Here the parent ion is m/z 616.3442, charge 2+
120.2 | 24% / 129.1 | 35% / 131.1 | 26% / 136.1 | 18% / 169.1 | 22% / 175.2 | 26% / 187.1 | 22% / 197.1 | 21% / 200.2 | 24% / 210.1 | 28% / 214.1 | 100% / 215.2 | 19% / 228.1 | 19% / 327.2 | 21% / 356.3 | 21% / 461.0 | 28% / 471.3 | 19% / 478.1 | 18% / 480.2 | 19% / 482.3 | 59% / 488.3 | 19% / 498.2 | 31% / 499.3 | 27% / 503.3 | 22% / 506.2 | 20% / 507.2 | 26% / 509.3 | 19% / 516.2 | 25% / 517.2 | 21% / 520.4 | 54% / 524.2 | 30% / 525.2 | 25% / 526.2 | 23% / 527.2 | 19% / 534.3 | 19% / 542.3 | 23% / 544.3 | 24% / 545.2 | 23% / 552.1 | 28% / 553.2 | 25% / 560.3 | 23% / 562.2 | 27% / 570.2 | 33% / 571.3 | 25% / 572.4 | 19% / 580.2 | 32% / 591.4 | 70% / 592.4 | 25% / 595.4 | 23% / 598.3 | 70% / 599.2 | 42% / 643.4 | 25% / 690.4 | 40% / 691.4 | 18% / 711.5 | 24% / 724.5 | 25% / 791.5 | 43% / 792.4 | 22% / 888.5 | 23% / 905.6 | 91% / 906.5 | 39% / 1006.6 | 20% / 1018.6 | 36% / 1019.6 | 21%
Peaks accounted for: 120.2 [imm. F] | 175.2 [y1] | 197.1 [b2-NH3] | 214.1 [b2] | 327.2 [b3] | 503.3 [y4-NH3] | 520.4 [y4] | 524.2 [b5-H2O] | 542.3 [b5] | 591.4 [y5] | 592.4 [y5 isotope] | 690.4 [y6] | 691.4 [y6 isotope] | 791.5 [y7] | 888.5 [y8-NH3] | 905.6 [y8] | 906.5 [y8 isotope] | 1018.6 [y9] | 1019.6 [y9 isotope]
Peptide: VNINTVAPFTR
Certainty: 99%
Next best: n/a
Chemical formula: C55H90N16O16
Theoretical neutral mass: 1230.6721 Da
Error: +1.4 ppm
Cleavages seen: 7 of 10
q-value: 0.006
Species: Trypanosoma brucei
Neutral mass: 1230.674 Da
Order not shown by the fragments: V1-N2, P8-T10

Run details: The sample originates from Trypanosoma brucei. Protease for the digest: trypsin. The instrument was Orbitrap Fusion Lumos, and the fragmentation method was HCD. The fragment scans are low resolution (about ±0.5 m/z).